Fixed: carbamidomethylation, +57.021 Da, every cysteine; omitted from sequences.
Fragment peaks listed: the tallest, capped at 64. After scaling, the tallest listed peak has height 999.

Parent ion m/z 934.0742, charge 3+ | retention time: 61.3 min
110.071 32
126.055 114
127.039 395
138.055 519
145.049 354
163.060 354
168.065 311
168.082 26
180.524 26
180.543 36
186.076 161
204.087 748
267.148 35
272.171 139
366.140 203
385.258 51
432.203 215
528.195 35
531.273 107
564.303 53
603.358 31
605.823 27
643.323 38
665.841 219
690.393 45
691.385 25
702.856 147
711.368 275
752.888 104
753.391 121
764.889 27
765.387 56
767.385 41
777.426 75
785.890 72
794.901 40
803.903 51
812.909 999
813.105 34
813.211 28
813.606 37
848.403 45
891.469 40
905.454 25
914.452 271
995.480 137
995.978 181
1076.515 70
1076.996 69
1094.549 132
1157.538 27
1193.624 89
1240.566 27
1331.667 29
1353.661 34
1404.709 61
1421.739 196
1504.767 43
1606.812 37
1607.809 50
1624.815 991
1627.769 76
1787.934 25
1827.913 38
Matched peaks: 110.071 Imm-H; 138.055 HexNAc fragment oxonium; 168.065 HexNAc-2H2O oxonium; 186.076 HexNAc-H2O oxonium; 204.087 HexNAc oxonium; 267.148 a2; 272.171 y2; 366.140 HexHexNAc oxonium; 385.258 y3; 432.203 b3; 528.195 Hex2HexNAc oxonium; 531.273 b4; 564.303 y10++; 603.358 y5; 690.393 y6; 711.368 Y0++; 777.426 y7; 812.909 Y1++; 891.469 y8; 914.452 Y2++; 995.480 Y3++; 995.978 Y3++ iso1; 1076.515 Y4++; 1157.538 Y5++; 1421.739 Y0; 1624.815 Y1; 1827.913 Y2
Proposed peptide: FFHVN[+1378.4757]SSAFLPR (90%)
Monoisotopic mass: 2799.2009 Da; Mass error: -0.0 ppm; Intensity explained: 66%; Residues the ladder does not order: A8-F9, P11-R12

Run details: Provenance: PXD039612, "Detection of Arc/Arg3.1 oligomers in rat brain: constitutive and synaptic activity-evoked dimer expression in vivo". Organism: Rattus norvegicus. Cleaved with trypsin. Spectra were recorded on Orbitrap Exploris 480 using HCD fragmentation.